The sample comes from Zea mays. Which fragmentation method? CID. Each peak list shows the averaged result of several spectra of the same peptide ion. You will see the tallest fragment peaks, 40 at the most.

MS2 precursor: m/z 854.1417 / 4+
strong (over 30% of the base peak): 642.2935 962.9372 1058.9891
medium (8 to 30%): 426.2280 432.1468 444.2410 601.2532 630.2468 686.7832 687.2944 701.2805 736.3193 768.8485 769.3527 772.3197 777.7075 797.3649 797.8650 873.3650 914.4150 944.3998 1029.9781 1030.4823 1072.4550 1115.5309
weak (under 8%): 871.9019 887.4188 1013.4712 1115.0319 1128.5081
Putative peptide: VGC(+57.02)DPTAATAQSSGSVPSFGPGSGEVLDFDAHHR
How sure: 0.90
Labelled peaks:
b4 432.1468
b6 630.2468
y18^3 642.2935
b7 701.2805
y14^2 768.8485
y14^2 isotope 769.3527
b8 772.3197
y15^2 797.3649
y15^2 isotope 797.8650
b9 873.3650
y17^2 914.4150
b10 944.3998
y18^2 962.9372
b11 1072.4550